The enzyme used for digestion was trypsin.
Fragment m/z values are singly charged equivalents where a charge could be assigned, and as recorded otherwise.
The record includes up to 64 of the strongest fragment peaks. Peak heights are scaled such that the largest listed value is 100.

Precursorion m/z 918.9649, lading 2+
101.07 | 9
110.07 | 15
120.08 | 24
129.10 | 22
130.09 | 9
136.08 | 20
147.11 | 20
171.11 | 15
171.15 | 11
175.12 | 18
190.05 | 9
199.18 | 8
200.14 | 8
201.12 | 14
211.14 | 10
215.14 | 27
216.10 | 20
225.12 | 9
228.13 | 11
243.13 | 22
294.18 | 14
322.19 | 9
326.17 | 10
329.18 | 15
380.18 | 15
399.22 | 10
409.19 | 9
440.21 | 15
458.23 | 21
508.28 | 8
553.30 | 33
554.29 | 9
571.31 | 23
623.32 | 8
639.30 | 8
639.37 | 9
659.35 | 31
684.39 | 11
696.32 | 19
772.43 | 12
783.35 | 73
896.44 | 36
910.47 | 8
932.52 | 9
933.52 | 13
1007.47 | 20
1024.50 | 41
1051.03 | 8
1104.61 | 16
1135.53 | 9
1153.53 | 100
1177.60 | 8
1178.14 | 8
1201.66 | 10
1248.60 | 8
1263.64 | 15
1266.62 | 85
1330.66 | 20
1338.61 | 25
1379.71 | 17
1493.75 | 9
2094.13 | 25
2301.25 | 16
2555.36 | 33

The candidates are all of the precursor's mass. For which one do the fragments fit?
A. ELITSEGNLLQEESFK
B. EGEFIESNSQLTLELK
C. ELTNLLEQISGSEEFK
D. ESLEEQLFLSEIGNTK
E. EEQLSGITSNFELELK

Answer: C, ELTNLLEQISGSEEFK. For the b and y ions, the match counts are 5 for A, 1 for B, 15 for C, 1 for D and 1 for E.

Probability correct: 99%
Annotated peaks:
147.11  y1
294.18  y2
639.30  y5
696.32  y6
783.35  y7
896.44  y8
1024.50  y9
1153.53  y10
1266.62  y11
1379.71  y12
1493.75  y13
243.13  b2
458.23  b4
571.31  b5
684.39  b6
129.10  y1-H2O
130.09  y1-NH3
1007.47  y9-NH3
1135.53  y10-H2O
1248.60  y11-H2O
225.12  b2-H2O
326.17  b3-H2O
440.21  b4-H2O
553.30  b5-H2O
215.14  a2
200.14  int(NL-CO)
201.12  int(IS)
216.10  int(TN)
228.13  int(NL)
329.18  int(LTN)
101.07  immonium Q
120.08  immonium F